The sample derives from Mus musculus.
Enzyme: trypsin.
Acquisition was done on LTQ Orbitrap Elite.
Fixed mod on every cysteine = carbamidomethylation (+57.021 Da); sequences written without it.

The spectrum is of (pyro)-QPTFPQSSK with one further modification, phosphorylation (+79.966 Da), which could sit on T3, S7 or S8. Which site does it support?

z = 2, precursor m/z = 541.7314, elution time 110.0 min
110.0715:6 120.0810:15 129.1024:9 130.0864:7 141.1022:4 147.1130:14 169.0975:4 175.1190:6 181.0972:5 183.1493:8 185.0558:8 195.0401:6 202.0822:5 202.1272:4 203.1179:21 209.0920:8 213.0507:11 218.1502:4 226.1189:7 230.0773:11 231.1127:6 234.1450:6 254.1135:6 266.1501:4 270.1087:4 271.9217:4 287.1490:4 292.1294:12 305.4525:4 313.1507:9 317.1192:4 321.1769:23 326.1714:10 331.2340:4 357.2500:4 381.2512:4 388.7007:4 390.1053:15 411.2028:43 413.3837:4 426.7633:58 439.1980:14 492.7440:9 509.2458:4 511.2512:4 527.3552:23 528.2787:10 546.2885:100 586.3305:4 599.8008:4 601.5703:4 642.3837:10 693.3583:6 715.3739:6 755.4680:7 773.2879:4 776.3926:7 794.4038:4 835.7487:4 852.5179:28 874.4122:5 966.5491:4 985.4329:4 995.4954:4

y3 at 321.1769, b3 at 390.1053 and y5 at 546.2885 can be explained by T3 but not by S7. Agreement with y3 at 321.1769, b3 at 390.1053 and y5 at 546.2885 is found for T3 but not for S8. The modified residue is T3: (pyro)-QPT(ph)FPQSSK.

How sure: 99%
Assignments: imm. F = 120.0810; y1-H2O = 129.1024; y1-NH3 = 130.0864; y1 = 147.1130; a2 = 181.0972; b2 = 209.0920; y2 = 234.1450; b3-H3PO4 = 292.1294; int(PQS) = 313.1507; y3 = 321.1769; y7-H3PO4++ = 388.7007; b3 = 390.1053; b4-H3PO4 = 439.1980; prec-H3PO4++ = 492.7440; y5-H2O = 528.2787; y5 = 546.2885; y6 = 693.3583; y7-H3PO4 = 776.3926